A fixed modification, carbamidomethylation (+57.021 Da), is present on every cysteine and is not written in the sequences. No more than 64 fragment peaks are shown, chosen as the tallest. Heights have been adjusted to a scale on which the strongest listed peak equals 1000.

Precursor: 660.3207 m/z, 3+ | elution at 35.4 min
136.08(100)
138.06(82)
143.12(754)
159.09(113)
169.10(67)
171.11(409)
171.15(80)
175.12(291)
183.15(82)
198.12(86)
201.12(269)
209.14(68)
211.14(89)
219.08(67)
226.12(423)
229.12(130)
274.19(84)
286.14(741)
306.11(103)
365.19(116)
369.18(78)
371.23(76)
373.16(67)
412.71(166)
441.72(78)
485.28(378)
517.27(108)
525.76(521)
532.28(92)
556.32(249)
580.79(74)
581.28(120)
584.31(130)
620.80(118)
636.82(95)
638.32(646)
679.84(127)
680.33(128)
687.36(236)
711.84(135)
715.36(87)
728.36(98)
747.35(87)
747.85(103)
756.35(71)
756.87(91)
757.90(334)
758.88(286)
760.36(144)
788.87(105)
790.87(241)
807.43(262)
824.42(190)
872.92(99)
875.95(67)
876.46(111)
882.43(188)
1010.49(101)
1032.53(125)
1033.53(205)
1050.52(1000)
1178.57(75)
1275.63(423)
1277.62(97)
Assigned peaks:
* 175.12 = y1
* 485.28 = y5
* 556.32 = y6
* 687.36 = y7
* 824.42 = y8
* 412.71 = y8++
* 1050.52 = y10
* 525.76 = y10++
* 1178.57 = y11
* 1275.63 = y12
* 638.32 = y12++
* 711.84 = y13++
* 747.35 = y14++
* 790.87 = y15++
* 171.11 = b2
* 286.14 = b3
* 580.79 = y11-H2O++
* 581.28 = y11-NH3++
* 679.84 = y13-CH4SO++
* 143.12 = a2
* 169.10 = AP internal
* 198.12 = PQ-CO internal
* 201.12 = LS internal
* 219.08 = AM(ox) internal
* 226.12 = PQ internal
* 229.12 = LD internal
* 306.11 = SAM(ox) internal
* 680.33 = y13-CH4SO++ iso1
* 747.85 = y14++ iso1
Shortlist:
  GLDLSAM(ox)PQPEHMAPAAAR (99%)
Modifications: oxidation on M7
Precursor error: +0.1 ppm
Backbone bonds with an ion: 13 of 18
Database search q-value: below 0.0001
Organism: Frankia alni
Order not fixed by the main ion series: G1-L2, P10-E11, P15-A18

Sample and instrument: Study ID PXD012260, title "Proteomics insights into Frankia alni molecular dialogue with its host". The sample analysed here came from Frankia alni ACN14a. Proteins were digested with trypsin. Measured on Q Exactive.